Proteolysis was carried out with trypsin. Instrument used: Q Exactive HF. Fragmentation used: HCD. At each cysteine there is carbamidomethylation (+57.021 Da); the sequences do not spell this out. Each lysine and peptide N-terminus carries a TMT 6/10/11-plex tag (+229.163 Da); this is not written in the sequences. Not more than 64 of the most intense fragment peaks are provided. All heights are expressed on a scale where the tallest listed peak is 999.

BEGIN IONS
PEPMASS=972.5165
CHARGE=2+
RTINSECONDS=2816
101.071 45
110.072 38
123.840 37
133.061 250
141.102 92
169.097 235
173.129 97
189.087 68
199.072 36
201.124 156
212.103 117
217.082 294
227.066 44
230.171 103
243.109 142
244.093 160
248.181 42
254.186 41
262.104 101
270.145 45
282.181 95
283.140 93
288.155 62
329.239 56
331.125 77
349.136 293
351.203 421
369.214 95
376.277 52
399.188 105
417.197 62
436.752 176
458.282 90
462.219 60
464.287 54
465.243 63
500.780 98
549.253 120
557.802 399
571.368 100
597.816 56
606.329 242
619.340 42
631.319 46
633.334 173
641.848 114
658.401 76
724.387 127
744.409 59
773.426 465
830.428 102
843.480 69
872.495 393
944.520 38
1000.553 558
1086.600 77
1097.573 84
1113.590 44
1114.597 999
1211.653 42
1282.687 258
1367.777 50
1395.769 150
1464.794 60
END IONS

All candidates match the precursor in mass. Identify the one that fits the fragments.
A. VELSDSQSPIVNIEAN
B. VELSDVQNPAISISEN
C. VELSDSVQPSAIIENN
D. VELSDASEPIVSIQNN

Option B, VELSDVQNPAISISEN. Number of matched b and y ions: 6 for A, 17 for B, 6 for C and 6 for D.

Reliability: confident, 99%
Peak identities:
1114.597	b8
1000.553	b7
773.426	b5
872.495	b6
217.082	int. SE
349.136	y3
1282.687	b10
133.061	y1
169.097	int. PA
244.093	y2-H2O
201.124	int. LS
1395.769	b11
243.109	int. QN
549.253	y5
212.103	int. NP
230.171	intact tag
830.428	y8
262.104	y2
571.368	b3
173.129	int. LS-CO
282.181	int. PAI
369.214	int. PAIS
283.140	int. NPA
141.102	int. PA-CO
458.282	b2
1097.573	b8-NH3
331.125	y3-H2O
1086.600	a8
658.401	b4
189.087	int. SE-CO
417.197	int. SISE
288.155	int. SIS
462.219	y4
1464.794	b12-H2O
329.239	b1
1367.777	a11
270.145	int. SIS-H2O
101.071	immonium Q
1211.653	b9
199.072	int. SE-H2O